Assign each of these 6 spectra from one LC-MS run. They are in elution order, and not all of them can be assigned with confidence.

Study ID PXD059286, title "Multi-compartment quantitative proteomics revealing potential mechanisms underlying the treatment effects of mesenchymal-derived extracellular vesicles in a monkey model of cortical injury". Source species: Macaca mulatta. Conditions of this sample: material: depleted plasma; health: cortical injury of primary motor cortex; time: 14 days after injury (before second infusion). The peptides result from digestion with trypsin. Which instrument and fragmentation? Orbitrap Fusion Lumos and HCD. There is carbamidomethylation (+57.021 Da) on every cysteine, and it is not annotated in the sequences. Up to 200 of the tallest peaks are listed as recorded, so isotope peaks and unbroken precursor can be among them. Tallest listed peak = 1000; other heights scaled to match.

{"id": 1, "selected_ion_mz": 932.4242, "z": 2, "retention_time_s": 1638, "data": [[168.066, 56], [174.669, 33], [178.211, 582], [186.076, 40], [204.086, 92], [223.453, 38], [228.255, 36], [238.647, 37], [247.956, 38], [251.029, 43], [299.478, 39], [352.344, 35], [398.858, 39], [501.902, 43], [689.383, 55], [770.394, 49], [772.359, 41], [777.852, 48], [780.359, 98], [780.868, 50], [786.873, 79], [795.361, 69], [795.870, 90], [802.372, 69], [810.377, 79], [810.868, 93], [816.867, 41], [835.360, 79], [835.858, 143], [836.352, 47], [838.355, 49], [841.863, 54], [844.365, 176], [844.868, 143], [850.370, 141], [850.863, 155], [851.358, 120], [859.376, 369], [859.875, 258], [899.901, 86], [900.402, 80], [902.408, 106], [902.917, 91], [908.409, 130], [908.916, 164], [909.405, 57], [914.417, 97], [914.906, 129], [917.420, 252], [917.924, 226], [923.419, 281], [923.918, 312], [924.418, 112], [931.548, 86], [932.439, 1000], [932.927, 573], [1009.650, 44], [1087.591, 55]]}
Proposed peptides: unassigned

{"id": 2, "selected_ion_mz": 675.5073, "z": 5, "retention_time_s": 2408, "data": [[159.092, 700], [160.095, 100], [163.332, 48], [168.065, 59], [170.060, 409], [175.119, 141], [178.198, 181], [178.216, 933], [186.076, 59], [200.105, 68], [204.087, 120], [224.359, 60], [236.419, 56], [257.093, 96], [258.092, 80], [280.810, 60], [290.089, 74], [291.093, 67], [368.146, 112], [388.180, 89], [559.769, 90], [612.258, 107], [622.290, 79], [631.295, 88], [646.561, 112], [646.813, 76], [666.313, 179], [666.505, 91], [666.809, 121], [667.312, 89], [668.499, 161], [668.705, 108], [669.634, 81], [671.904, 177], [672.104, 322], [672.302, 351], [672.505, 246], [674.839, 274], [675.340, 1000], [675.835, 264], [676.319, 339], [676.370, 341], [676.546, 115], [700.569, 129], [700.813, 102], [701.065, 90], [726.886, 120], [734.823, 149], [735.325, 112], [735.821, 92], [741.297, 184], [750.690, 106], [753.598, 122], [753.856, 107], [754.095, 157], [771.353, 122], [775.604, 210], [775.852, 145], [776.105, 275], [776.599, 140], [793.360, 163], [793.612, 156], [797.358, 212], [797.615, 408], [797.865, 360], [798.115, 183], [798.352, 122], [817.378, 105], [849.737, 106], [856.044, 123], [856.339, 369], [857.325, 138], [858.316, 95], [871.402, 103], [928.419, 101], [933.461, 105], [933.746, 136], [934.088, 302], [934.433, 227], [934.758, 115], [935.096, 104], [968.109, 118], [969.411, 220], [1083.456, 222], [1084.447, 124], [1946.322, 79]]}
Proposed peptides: no confident match

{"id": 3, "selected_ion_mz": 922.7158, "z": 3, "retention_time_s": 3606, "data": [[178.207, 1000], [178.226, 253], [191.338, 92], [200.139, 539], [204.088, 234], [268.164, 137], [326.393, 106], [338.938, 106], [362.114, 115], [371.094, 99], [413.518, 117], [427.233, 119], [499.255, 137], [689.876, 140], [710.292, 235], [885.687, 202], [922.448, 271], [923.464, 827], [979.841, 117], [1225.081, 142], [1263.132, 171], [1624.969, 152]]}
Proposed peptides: unidentified

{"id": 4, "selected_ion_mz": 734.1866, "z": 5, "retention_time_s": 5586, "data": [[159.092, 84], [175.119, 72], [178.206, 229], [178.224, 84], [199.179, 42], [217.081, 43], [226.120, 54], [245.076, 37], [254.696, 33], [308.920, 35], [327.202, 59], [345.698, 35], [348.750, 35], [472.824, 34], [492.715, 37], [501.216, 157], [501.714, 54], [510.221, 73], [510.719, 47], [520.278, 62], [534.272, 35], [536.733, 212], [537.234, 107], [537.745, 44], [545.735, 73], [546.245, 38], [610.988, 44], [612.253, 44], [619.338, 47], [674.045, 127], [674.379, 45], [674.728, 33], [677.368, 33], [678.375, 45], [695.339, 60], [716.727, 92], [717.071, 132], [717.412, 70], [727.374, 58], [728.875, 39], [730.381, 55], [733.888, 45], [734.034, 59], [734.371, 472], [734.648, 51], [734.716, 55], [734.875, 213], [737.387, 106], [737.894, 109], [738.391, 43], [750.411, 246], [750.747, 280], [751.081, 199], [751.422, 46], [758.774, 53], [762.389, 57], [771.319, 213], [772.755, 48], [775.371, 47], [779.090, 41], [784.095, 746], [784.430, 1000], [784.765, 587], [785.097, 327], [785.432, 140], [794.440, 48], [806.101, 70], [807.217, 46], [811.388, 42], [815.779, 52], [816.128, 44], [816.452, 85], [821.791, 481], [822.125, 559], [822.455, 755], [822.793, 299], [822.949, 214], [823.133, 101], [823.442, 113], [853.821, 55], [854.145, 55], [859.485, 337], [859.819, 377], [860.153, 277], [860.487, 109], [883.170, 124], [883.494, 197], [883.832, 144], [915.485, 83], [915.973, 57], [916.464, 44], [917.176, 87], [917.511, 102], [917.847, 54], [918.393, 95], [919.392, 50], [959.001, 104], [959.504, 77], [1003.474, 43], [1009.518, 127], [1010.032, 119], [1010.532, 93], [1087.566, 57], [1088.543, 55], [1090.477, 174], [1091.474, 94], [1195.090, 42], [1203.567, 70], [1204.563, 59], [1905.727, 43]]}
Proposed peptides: no peptide assigned

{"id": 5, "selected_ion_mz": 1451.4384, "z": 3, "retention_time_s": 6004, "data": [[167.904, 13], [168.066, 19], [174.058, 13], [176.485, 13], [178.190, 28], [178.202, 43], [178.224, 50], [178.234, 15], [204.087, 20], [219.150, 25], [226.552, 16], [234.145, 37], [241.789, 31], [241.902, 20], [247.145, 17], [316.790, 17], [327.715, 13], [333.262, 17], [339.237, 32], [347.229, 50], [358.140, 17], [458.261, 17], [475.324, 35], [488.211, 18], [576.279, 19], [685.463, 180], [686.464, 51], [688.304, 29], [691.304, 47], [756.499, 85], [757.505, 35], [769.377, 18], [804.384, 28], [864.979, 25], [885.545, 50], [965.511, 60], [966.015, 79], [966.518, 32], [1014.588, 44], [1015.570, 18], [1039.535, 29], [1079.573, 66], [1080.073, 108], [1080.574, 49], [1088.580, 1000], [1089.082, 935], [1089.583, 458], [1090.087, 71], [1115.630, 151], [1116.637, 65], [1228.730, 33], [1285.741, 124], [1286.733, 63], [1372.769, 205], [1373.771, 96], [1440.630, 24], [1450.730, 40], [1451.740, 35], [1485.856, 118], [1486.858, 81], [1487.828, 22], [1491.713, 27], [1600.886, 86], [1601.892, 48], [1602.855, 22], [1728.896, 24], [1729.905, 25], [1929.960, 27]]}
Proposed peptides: unidentified

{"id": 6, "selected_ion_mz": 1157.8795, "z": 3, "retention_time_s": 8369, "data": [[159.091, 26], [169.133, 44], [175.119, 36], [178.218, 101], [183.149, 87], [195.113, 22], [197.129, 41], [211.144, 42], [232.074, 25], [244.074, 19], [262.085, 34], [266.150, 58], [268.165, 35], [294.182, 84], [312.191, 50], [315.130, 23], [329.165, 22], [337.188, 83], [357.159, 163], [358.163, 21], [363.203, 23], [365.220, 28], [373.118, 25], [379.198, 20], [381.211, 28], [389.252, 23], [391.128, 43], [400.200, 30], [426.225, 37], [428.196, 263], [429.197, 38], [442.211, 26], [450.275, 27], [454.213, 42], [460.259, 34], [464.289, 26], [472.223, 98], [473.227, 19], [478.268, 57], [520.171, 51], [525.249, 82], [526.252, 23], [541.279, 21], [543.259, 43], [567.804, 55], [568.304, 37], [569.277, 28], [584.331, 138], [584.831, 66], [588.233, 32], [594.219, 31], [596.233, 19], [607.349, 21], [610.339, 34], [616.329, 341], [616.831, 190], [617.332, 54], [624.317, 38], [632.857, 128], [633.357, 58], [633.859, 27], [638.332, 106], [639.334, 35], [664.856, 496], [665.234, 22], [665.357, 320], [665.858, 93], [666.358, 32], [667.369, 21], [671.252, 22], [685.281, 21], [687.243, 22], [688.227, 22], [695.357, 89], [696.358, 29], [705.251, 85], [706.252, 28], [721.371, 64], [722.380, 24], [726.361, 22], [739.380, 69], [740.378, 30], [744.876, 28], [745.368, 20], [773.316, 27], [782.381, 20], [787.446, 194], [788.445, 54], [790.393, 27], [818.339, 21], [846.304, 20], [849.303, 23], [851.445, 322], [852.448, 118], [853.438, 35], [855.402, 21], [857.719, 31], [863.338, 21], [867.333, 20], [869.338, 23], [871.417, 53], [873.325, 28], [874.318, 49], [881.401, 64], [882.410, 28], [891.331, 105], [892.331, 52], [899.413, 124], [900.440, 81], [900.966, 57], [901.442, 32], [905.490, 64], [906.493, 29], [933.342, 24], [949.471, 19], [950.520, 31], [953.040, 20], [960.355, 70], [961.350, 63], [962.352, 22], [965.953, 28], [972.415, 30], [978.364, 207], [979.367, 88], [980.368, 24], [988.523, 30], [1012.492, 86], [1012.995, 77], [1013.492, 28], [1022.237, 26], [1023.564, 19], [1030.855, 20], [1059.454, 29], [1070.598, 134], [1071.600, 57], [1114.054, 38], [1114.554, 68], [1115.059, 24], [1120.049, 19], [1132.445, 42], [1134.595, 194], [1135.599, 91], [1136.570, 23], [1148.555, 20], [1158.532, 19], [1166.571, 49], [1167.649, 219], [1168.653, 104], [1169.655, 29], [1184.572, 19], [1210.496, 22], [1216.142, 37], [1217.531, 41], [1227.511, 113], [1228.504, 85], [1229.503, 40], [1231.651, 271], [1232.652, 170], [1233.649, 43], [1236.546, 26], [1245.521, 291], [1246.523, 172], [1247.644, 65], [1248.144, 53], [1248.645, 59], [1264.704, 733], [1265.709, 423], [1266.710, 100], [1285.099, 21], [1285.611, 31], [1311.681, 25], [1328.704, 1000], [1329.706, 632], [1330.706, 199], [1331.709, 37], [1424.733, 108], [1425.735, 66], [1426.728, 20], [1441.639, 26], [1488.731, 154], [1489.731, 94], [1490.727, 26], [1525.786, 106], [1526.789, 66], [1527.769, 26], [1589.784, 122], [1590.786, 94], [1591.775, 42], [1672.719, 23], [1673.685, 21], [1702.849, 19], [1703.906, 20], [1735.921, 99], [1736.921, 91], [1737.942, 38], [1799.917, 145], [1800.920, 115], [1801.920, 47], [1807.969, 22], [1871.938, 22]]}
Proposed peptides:
1. CTEEGQWSPGIPVCAPITCPPPSVPM(ox)FATLR	99%
Calculated mass: 3470.6131 Da | Precursor mass error: +1.0 ppm | Bond coverage: 19 of 30 | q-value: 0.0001 | Residues whose order the peaks leave open: C1-T2, G5-Q6, P9-G10, P12-V13, C14-A15, P16-I17, P22-S23, P25-A28, T29-L30
Labelled peaks:
159.091 immonium W
169.133 internal PV-CO
175.119 y1
183.149 internal IP-CO
195.113 internal PP
197.129 internal PV
211.144 internal IP
232.074 internal CA
244.074 b2-H2O
262.085 b2
268.165 internal PGI
294.182 internal PIT-H2O
312.191 internal PIT
315.130 internal EGQ
357.159 internal PVC
358.163 internal PVC isotope
365.220 internal PGIP
373.118 b3-H2O
379.198 internal PPPS
381.211 internal PPSV
389.252 y3
391.128 b3
426.225 y7++
428.196 internal WSPG
429.197 internal WSPG isotope
442.211 internal CAPI
464.289 internal PGIPV
472.223 internal PITC
473.227 internal PITC isotope
478.268 internal PPPSV
520.171 b4
525.249 internal PVCAP
526.252 internal PVCAP isotope
567.804 y10++
568.304 y10++ isotope
569.277 internal PITCP
584.331 y11-CH4SO++
584.831 y11-CH4SO++ isotope
616.329 y11++
616.831 y11++ isotope
617.332 y11++ 2nd isotope
624.317 internal PGIPVC
632.857 y12-CH4SO++
633.357 y12-CH4SO++ isotope
633.859 y12-CH4SO++ 2nd isotope
638.332 internal PVCAPI
639.334 internal PVCAPI isotope
664.856 y12++
665.357 y12++ isotope
665.858 y12++ 2nd isotope
666.358 y12++ 3rd isotope
687.243 b6-H2O
688.227 b6-NH3
705.251 b6
706.252 b6 isotope
744.876 y13++
787.446 y7-CH4SO
788.445 y7-CH4SO isotope
851.445 y7
852.448 y7 isotope
863.338 a7
873.325 b7-H2O
891.331 b7
892.331 b7 isotope
950.520 y8
960.355 b8-H2O
961.350 b8-H2O isotope
962.352 b8-H2O 2nd isotope
978.364 b8
979.367 b8 isotope
980.368 b8 2nd isotope
1070.598 y10-CH4SO
1071.600 y10-CH4SO isotope
1114.054 y20++
1114.554 y20++ isotope
1115.059 y20++ 2nd isotope
1132.445 b10
1134.595 y10
1135.599 y10 isotope
1167.649 y11-CH4SO
1168.653 y11-CH4SO isotope
1169.655 y11-CH4SO 2nd isotope
1217.531 a11
1227.511 b11-H2O
1228.504 b11-H2O isotope
1229.503 b11-H2O 2nd isotope
1231.651 y11
1232.652 y11 isotope
1233.649 y11 2nd isotope
1245.521 b11
1246.523 b11 isotope
1247.644 y23++
1248.144 y23++ isotope
1248.645 y23++ 2nd isotope
1264.704 y12-CH4SO
1265.709 y12-CH4SO isotope
1266.710 y12-CH4SO 2nd isotope
1311.681 y12-NH3
1328.704 y12
1329.706 y12 isotope
1330.706 y12 2nd isotope
1331.709 y12 3rd isotope
1424.733 y13-CH4SO
1425.735 y13-CH4SO isotope
1426.728 y13-CH4SO 2nd isotope
1441.639 b13
1488.731 y13
1489.731 y13 isotope
1490.727 y13 2nd isotope
1525.786 y14-CH4SO
1526.789 y14-CH4SO isotope
1589.784 y14
1590.786 y14 isotope
1672.719 b15
1735.921 y16-CH4SO
1736.921 y16-CH4SO isotope
1799.917 y16
1800.920 y16 isotope
1801.920 y16 2nd isotope